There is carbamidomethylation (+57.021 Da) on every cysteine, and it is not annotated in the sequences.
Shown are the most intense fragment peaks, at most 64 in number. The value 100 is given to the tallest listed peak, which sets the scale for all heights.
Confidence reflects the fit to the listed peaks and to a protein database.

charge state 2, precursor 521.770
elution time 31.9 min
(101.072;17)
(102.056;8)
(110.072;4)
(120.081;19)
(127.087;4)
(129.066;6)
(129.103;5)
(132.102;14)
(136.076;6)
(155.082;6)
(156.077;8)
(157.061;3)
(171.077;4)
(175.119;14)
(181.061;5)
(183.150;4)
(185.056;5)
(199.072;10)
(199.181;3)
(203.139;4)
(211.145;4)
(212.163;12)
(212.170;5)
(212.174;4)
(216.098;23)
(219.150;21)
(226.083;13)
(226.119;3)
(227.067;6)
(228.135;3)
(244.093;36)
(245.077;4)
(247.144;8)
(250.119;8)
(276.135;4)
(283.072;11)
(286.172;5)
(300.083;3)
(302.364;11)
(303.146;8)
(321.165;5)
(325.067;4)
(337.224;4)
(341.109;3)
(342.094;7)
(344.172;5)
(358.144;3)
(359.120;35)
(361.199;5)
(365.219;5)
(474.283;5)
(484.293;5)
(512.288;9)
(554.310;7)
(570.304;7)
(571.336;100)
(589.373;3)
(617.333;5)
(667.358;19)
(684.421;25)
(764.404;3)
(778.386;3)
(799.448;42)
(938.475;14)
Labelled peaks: imm(E) (102.056), y1 (175.119), internal IP-CO (183.150), internal IP (211.145), a2 (216.098), b2-H2O (226.083), b2-NH3 (227.067), b2 (244.093), internal ED (245.077), y4++ (286.172), b3-H2O (341.109), b3-NH3 (342.094), y2-NH3 (344.172), b3 (359.120), y2 (361.199), y3 (474.283), y4-NH3 (554.310), y4 (571.336), y5 (684.421), y6 (799.448)
Candidate sequences:
  NEDIPLWR, probability 99%
Modified residues: none | Molecular formula: C47H71N13O14 | Monoisotopic mass: 1041.5243 Da | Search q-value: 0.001 | Residues whose order the peaks leave open: N1-E2

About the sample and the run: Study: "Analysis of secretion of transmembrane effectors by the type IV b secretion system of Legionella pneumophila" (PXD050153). Organism: Legionella pneumophila. Proteolytic enzyme: trypsin. Instrument and fragmentation method: Q Exactive, HCD.